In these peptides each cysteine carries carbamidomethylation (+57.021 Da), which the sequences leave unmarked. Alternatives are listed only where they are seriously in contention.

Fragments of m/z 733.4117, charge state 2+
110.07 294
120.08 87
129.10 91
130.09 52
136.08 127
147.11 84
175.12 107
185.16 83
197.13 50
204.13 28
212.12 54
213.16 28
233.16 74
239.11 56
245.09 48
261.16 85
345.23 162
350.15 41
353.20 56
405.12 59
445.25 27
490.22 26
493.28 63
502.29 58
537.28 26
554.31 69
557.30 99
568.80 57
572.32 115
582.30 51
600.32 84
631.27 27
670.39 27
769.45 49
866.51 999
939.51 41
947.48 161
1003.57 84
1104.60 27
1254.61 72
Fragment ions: {"866.51": "y8", "110.07": "H immonium", "345.23": "y3", "572.32": "a5", "175.12": "y1", "557.30": "y5", "120.08": "F immonium", "261.16": "b2", "600.32": "b5", "1003.57": "y9", "185.16": "VL-CO internal", "233.16": "a2", "493.28": "y9-H2O²⁺", "502.29": "y9²⁺", "239.11": "TH internal", "582.30": "b5-H2O", "197.13": "PV internal", "769.45": "y7", "213.16": "VL internal", "445.25": "b4-H2O", "670.39": "y6", "1104.60": "y10"}
First choice: FLTTHPVLPDVAR (prob. 0.99)
Matched intensity: 71%; Backbone bonds with an ion: 9 of 12; Protein match: Uncharacterized protein C2orf81 (C2orf81, A6NN90); Location: 446-458; Precursor neutral mass: 1464.809 Da; Residues the ladder does not order: F1-L2, P9-D10, V11-A12

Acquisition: In terms of species, the sample is from Homo sapiens. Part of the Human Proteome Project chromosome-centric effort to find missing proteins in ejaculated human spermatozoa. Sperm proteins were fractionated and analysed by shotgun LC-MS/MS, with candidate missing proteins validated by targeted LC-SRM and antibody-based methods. Conditions of this sample: material: ejaculated spermatozoa. The proteins were cleaved with trypsin. Tandem mass spectra were obtained by HCD.